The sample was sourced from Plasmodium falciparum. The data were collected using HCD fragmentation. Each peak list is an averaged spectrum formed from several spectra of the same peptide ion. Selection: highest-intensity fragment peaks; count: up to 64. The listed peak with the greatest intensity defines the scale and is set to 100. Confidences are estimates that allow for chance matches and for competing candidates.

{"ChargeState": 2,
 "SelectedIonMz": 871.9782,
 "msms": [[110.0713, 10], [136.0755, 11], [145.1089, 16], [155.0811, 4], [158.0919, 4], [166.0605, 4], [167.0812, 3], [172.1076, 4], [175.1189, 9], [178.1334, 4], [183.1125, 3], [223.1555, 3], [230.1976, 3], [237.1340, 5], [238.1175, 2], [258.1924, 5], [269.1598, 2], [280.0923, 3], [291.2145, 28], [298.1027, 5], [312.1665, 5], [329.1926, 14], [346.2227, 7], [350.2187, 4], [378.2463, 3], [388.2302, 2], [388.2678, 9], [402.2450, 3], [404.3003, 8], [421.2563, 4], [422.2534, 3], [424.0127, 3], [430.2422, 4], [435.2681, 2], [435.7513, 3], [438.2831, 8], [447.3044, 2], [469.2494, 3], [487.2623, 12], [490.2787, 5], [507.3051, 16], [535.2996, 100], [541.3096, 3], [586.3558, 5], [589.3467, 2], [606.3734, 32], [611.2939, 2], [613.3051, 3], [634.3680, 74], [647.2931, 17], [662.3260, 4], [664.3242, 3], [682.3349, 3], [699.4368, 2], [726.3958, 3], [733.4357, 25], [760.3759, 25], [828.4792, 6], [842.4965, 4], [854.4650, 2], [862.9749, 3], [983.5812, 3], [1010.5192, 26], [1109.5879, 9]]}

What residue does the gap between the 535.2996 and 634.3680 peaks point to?
The gap equals 99.0684 and corresponds to valine (V), which has a residue mass of 99.0684.

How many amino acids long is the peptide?
Length: 14 residues.

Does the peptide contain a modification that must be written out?
Yes, it is modified: an iTRAQ 4-plex tag on the N-terminus and carbamidomethylation on C9.

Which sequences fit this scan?
(+144.10)-LYNVVHILC(+57.02)GTPGR
How sure: confident

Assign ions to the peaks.
535.2996 = b3+, 634.3680 = b4+, 606.3734 = a4+, 1010.5192 = y9+, 760.3759 = y7+, 733.4357 = b5+, 647.2931 = y6+, 145.1089 = tag ion, 507.3051 = a3+, 329.1926 = y3+, 487.2623 = y5+, 136.0755 = imm. Y, 110.0713 = imm. H, 1109.5879 = y10+, 175.1189 = y1+, 258.1924 = b1+, 312.1665 = y3-NH3+, 237.1340 = int VH, 158.0919 = y1-NH3+, 155.0811 = int PG, 421.2563 = b2+, 430.2422 = y4+, 350.2187 = int VHI, 862.9749 = prec-H2O++, 469.2494 = y5-H2O+, 983.5812 = b7+, 230.1976 = a1+, 422.2534 = b2+ 13C

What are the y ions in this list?
y1, y3, y4, y5, y6, y7, y9 and y10.

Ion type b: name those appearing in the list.
b1, b2, b3, b4, b5 and b7.